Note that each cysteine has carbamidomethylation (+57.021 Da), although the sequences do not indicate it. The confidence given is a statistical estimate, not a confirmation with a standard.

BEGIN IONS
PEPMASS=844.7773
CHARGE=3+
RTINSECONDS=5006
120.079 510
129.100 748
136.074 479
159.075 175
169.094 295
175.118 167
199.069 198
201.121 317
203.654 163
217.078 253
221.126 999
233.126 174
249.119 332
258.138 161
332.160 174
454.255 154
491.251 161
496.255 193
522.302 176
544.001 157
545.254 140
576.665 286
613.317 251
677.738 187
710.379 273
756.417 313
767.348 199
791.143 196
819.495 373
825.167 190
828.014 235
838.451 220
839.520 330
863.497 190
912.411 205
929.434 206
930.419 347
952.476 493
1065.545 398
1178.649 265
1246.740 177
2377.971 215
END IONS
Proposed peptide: ETAPCKEIPSLQLINQTLSYAR
Reliability: probable, 90%
Alternatives: none found
Modified residues: only the fixed ones | Theoretical neutral mass: 2531.3054 Da | Precursor mass error: +1.9 ppm | Share of listed intensity explained: 20% | Cleavages seen: 6 of 21 | Precursor neutral mass: 2531.310 Da | Residues the ladder does not order: E1-I8, P9-Q12, N15-Q16, T17-L18, S19-A21
Peak identities: 952.476 [y(8)]; 136.074 [immonium Y]; 710.379 [y(6)]; 1178.649 [y(10)]; 929.434 [b(8)]; 912.411 [b(8)-NH3]; 496.255 [y(4)]; 175.118 [y(1)]

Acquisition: Organism: Arabidopsis thaliana. Protease for the digest: trypsin. These are HCD spectra acquired on Orbitrap Exploris 480.